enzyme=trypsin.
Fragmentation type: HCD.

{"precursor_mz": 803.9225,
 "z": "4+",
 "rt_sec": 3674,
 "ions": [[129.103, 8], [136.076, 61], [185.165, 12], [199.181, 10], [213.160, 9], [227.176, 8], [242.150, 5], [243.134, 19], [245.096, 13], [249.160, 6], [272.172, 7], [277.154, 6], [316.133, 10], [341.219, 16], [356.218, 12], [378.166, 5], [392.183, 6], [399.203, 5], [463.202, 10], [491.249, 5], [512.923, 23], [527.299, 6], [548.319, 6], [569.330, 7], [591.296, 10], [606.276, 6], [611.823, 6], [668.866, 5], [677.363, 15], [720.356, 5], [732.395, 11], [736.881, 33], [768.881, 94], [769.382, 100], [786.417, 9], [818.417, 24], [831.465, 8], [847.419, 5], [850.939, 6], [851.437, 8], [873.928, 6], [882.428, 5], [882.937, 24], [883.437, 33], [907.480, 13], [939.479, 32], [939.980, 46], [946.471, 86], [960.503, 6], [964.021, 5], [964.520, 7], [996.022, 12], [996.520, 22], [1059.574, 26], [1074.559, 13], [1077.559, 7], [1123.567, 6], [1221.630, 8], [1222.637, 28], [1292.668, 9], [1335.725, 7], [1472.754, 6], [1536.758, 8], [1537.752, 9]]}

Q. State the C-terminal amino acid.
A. Arginine (R)

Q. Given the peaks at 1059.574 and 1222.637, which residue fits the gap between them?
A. Observed difference: 163.063. Matching residue: tyrosine (Y). Residue mass: 163.063.

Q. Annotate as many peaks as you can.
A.
272.17  y2
548.32  y4
677.36  y5
1074.56  y9
1221.63  y10
1292.67  y11
720.36  y12^2+
1536.76  y13
768.88  y13^2+
512.92  y13^3+
818.42  y14^2+
882.94  y15^2+
939.48  y16^2+
996.02  y17^2+
1077.56  y18^2+
213.16  b2
341.22  b3
569.33  b5
732.40  b6
831.47  b7
1059.57  b9
1222.64  b10
1335.73  b11
1472.75  y13-64
736.88  y13-64^2+
786.42  y14-64^2+
850.94  y15-64^2+
873.93  y15-18^2+
907.48  y16-64^2+
964.02  y17-64^2+
185.17  a2
199.18  internal-II-28
227.18  internal-II
242.15  internal-LQ
243.13  internal-IE
245.10  internal-PM[Oxidation]
249.16  internal-LY-28
277.15  internal-LY
316.13  internal-PM[Oxidation]A
356.22  internal-IIE
378.17  internal-DYV
392.18  internal-LDY
463.20  internal-PM[Oxidation]AF
491.25  internal-LDYV
591.30  internal-PM[Oxidation]AFK
136.08  imm(Y)
769.38  y13^2+ iso1
851.44  y15-64^2+ iso1
883.44  y15^2+ iso1
939.98  y16^2+ iso1
964.52  y17-64^2+ iso1
996.52  y17^2+ iso1
1537.75  y13 iso1

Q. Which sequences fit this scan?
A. VLQLDYVDLYIIEVPM[Oxidation]AFKPGDEIYPR
Chance of being right: 99%

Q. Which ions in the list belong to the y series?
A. y2, y4, y5, y9, y10, y11, y12, y13, y14, y15, y16, y17 and y18.